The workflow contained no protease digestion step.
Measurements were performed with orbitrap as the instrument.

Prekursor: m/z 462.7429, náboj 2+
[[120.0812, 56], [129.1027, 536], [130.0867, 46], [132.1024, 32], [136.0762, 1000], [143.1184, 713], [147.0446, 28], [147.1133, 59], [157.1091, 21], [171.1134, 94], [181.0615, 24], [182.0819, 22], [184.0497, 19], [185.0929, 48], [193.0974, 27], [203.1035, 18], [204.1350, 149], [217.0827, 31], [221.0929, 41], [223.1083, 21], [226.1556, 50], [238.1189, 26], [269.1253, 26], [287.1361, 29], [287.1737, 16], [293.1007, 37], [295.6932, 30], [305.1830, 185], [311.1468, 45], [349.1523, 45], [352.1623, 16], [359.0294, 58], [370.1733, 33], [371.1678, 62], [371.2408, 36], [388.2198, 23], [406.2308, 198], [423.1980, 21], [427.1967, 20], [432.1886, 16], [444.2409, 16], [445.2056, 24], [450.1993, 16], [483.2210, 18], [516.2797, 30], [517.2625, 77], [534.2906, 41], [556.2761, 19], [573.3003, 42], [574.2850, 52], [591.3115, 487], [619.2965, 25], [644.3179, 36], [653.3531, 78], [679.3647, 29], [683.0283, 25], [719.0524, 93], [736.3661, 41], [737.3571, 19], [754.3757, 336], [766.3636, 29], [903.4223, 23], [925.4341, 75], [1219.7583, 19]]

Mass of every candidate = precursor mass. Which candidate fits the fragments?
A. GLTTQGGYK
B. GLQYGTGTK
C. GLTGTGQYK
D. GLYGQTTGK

D, i.e. GLYGQTTGK. Totals of matched b and y ions: 3 for A, 5 for B, 3 for C and 8 for D.

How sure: firm
Assignments: 136.08 -> immonium Y, 143.12 -> a2, 129.10 -> y1-H2O, 591.31 -> y6, 754.38 -> y7, 406.23 -> y4, 305.18 -> y3, 204.14 -> y2, 171.11 -> b2, 517.26 -> y5-NH3, 147.11 -> y1, 574.29 -> y6-NH3, 185.09 -> int TT-H2O, 130.09 -> y1-NH3, 349.15 -> int YGQ, 573.30 -> y6-H2O, 221.09 -> int YG, 534.29 -> y5, 736.37 -> y7-H2O, 516.28 -> y5-H2O, 287.14 -> int GQT, 193.10 -> int YG-CO, 269.13 -> int GQT-H2O, 388.22 -> y4-H2O, 203.10 -> int TT, 287.17 -> y3-H2O, 450.20 -> int YGQT